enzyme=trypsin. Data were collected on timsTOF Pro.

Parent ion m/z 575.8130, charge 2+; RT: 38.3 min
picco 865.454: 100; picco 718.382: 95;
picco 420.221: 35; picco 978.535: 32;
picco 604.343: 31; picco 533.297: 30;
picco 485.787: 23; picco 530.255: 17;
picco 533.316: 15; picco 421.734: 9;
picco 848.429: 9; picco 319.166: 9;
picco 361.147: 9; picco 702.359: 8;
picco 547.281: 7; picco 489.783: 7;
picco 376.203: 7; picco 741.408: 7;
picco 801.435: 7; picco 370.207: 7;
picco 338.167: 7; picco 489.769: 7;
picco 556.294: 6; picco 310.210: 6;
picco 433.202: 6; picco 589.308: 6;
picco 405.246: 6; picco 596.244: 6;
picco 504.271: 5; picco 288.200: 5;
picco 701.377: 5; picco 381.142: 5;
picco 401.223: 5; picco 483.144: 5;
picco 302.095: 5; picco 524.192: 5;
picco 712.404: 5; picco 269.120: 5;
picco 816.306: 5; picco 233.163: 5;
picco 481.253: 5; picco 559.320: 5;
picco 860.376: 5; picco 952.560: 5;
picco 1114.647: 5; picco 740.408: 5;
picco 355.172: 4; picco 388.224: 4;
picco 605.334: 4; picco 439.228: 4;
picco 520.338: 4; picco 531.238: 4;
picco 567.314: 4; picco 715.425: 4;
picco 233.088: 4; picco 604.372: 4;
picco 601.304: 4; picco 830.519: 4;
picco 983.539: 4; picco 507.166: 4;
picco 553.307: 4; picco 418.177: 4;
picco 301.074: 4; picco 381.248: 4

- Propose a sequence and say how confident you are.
    TALFNALTGSR: 99%

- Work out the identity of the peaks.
  420.22 [y(4)], 481.25 [y(9)-NH3²⁺], 489.77 [y(9)²⁺], 530.26 [b(5)-NH3], 533.30 [y(5)], 547.28 [b(5)], 601.30 [b(6)-NH3], 604.34 [y(6)], 718.38 [y(7)], 848.43 [y(8)-NH3], 865.45 [y(8)], 978.54 [y(9)]

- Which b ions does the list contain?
  b5.